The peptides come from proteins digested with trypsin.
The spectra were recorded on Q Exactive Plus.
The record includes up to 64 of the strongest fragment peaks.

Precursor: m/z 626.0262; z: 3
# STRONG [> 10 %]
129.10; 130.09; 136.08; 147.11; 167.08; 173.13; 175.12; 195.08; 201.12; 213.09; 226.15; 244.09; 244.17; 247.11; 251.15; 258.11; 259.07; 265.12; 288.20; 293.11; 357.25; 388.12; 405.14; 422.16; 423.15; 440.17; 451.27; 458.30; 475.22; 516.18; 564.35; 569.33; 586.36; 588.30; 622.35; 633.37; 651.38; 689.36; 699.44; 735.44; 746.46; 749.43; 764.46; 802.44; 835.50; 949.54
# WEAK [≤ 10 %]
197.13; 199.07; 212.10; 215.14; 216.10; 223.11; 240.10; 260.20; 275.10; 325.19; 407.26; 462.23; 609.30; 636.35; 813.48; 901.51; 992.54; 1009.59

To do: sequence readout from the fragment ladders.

Precursor: m/z 626.0262; charge: 3+; neutral mass: 1875.057 Da.

y series, C-terminal residue first, counted from water plus a proton (19.018):
y1 147.11: +128.09 = K
y2 244.17: +97.06 = P
y3 357.25: +113.08 = L/I
y4 458.30: +101.05 = T
y5 586.36: +128.06 = Q
y6 699.44: +113.08 = L/I
y7 813.48: +114.04 = N
How far from the last y ion to MH+? 1062.58 = residues not identified by this step

b ions read from the N-terminal end; the starting point is a proton (1.007):
b2 201.12: +200.11 = a gap consistent with L/I + S, or T + V
b4 451.27: +250.15 = a gap consistent with H + L/I
b5 564.35: +113.08 = L/I
b6 651.38: +87.03 = S
b7 764.46: +113.08 = L/I
b8 835.50: +71.04 = A
b9 949.54: +114.04 = N

Between the cleavages of b 949.54 and y 813.48, by the precursor mass: 114.05 = N

What the steps support is [200.11 Da][250.15 Da]LSLANNNLQTLPK; they leave the rest open. L is written for L/I.

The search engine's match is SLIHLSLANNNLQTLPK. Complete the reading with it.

200.11: SL, 200.116 by calculation
250.15: IH, 250.143 by calculation
Its calculated mass is 1875.058 Da, and the precursor gives 1875.057.

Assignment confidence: 99%
Assignments:
m/z 147.11: y1 +K
m/z 244.17: y2 +P
m/z 357.25: y3 +L
m/z 458.30: y4 +T
m/z 586.36: y5 +Q
m/z 699.44: y6 +L
m/z 813.48: y7 +N
m/z 201.12: b2 +SL
m/z 451.27: b4 +IH
m/z 564.35: b5 +L
m/z 651.38: b6 +S
m/z 764.46: b7 +L
m/z 835.50: b8 +A
m/z 949.54: b9 +N
m/z 129.10: y1-H2O
m/z 130.09: y1-NH3
m/z 226.15: y2-H2O
m/z 569.33: y5-NH3
m/z 633.37: b6-H2O
m/z 746.46: b7-H2O
m/z 173.13: a2
m/z 197.13: TL-H2O internal
m/z 215.14: TL internal
m/z 251.15: IH internal